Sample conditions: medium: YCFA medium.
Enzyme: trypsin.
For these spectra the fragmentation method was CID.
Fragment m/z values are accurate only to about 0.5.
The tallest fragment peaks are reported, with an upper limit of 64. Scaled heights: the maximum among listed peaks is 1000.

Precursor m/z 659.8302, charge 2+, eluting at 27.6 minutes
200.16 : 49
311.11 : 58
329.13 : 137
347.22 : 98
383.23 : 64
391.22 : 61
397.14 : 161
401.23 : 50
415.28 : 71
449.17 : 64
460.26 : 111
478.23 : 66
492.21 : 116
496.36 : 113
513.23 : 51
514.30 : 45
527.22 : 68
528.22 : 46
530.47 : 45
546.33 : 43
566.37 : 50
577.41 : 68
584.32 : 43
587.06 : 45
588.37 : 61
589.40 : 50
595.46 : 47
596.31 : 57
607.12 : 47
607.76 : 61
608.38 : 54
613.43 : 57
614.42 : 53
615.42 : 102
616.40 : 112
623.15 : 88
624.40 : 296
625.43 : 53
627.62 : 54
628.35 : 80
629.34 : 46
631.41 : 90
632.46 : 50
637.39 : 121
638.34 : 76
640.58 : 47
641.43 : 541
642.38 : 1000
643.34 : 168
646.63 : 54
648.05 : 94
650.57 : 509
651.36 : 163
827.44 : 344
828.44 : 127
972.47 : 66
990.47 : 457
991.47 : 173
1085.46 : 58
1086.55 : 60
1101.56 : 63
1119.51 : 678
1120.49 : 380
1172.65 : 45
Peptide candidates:
- AKEYYSTELSK - high, 99%
Mods: none; Molecular formula: C59H91N13O21; Precursor error: +0.5 ppm; Explained intensity: 46%; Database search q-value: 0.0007; Taxon: Butyrivibrio fibrisolvens; Observed mass: 1317.646 Da
Labelled peaks:
ion	m/z
y9	1119.51
p-H2O++	650.57
y8	990.47
y9 iso1	1120.49
y7	827.44
y10++	624.40
y8 iso1	991.47
b3	329.13
y7 iso1	828.44
b5-H2O	637.39
b4	492.21
y10-H2O++	615.42
y3	347.22
y5	577.41
y9-H2O	1101.56
b9	1085.46
b3-H2O	311.11
b2	200.16
b10	1172.65